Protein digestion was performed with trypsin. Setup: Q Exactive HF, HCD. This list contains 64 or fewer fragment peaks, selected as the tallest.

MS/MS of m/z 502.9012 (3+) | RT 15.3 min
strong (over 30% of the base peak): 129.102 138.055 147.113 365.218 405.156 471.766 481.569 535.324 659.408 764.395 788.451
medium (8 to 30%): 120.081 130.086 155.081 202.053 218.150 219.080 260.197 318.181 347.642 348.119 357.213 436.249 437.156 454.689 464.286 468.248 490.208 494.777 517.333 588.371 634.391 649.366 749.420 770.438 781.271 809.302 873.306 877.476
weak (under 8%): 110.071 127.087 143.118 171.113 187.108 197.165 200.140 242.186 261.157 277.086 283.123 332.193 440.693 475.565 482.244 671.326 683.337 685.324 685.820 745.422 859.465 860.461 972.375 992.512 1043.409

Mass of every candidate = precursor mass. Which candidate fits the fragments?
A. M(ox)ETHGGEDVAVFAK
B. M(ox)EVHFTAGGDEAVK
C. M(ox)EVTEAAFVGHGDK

Selected: A, M(ox)ETHGGEDVAVFAK. The number of matched b and y ions is 14 for A, 2 for B and 2 for C.

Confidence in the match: very strong, 99%
Peak identities:
147.113  y1
218.150  y2
365.218  y3
464.286  y4
535.324  y5
634.391  y6
749.420  y7
468.248  y9++
992.512  y10
277.086  b2
873.306  b8
437.156  b8++
972.375  b9
1043.409  b10
129.102  y1-H2O
130.086  y1-NH3
200.140  y2-H2O
860.461  y8-H2O
671.326  y13-H2O++
809.302  b8-CH4SO
481.569  precursor-CH4SO+++
318.181  int. AVF
110.071  imm(H)
120.081  imm(F)